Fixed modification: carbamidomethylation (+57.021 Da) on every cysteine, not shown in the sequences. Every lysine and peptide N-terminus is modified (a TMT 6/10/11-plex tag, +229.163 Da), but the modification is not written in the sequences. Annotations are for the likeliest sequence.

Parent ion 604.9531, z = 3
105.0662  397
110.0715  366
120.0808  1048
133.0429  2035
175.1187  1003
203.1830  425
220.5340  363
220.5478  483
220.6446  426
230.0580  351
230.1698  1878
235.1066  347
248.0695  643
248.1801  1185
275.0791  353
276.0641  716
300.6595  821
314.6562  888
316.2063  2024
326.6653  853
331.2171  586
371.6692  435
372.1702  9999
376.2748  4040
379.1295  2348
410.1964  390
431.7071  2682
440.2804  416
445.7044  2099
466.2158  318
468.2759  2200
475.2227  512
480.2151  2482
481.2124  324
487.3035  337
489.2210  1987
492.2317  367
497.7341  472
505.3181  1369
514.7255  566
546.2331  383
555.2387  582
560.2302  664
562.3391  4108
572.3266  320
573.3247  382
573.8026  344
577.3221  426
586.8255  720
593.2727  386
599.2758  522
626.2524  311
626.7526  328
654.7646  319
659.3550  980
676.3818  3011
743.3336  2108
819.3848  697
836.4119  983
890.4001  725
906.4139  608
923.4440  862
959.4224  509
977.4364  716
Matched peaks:
376.2748 → y1 +K
505.3181 → y2 +E
562.3391 → y3 +G
676.3818 → y4 +N
836.4119 → y5 +C
923.4440 → y6 +S
593.2727 → y8++ +DF
331.2171 → b1 +T
468.2759 → b2 +H
314.6562 → b3++ +C
743.3336 → b4 +D
372.1702 → b4++
890.4001 → b5 +F
445.7044 → b5++
977.4364 → b6 +S
489.2210 → b6++
626.2524 → b8++ +CN
654.7646 → b9++ +G
487.3035 → y2-H2O
659.3550 → y4-NH3
819.3848 → y5-NH3
410.1964 → y5-NH3++
906.4139 → y6-NH3
959.4224 → b6-H2O
480.2151 → b6-H2O++
560.2302 → b7-H2O++
440.2804 → a2
599.2758 → precursor-NH3+++
230.0580 → SC-H2O internal
235.1066 → FS internal
248.0695 → SC internal
275.0791 → CN internal
276.0641 → CD internal
110.0715 → imm. H
120.0808 → imm. F
133.0429 → imm. C(cam)
230.1698 → whole tag
626.7526 → b8++ isotope
Suggested sequence: THCDFSCNGEK (confidence 99%)
Modifications: only the fixed ones; Monoisotopic mass: 1811.8336 Da; Precursor error: +2.1 ppm; Explained intensity: 73%

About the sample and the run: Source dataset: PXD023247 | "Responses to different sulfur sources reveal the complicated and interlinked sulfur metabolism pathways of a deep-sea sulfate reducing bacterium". Species: Oceanidesulfovibrio marinus. Conditions of this sample: run type: fraction series; strain: CS1; material: cells. The digesting enzyme was trypsin. Which instrument and fragmentation? Q Exactive Plus and HCD.